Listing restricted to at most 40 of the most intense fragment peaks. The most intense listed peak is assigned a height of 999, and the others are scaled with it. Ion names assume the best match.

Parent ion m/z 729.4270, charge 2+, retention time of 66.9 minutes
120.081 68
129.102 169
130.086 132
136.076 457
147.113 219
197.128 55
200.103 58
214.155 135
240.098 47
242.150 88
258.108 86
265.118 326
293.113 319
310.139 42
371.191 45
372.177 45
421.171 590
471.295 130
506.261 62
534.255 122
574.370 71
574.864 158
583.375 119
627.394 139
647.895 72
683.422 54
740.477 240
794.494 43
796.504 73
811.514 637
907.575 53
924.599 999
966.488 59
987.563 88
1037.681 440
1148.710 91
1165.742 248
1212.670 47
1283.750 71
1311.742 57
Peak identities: 147.113 (y1); 471.295 (y5); 627.394 (y6); 740.477 (y7); 811.514 (y8); 924.599 (y9); 1037.681 (y10); 1165.742 (y11); 583.375 (y11^2); 647.895 (y12^2); 293.113 (b2); 421.171 (b3); 534.255 (b4); 987.563 (b8); 1212.670 (b11); 1311.742 (b12); 129.102 (y1-H2O); 130.086 (y1-NH3); 794.494 (y8-NH3); 907.575 (y9-NH3); 1148.710 (y11-NH3); 574.864 (y11-NH3^2); 265.118 (a2); 506.261 (a4); 1283.750 (a12); 214.155 (internal-QI-CO); 240.098 (internal-EQ-H2O); 242.150 (internal-QI); 258.108 (internal-EQ); 371.191 (internal-EQI); 136.076 (Y immonium)
Shortlist:
* YEQILALRPAGVK | 99%
Mods: none | Calculated monoisotopic mass: 1456.8402 Da | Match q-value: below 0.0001 | Protein match: Large ribosomal subunit protein uL1 (rplA, H9UCM6) | Position in protein: 194-206 | Observed mass: 1456.839 Da

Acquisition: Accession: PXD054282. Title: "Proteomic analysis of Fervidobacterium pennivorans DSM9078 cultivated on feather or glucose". The sample was obtained from Fervidobacterium pennivorans DSM 9078. Proteins were subjected to digestion with trypsin. Run on Orbitrap Exploris 480.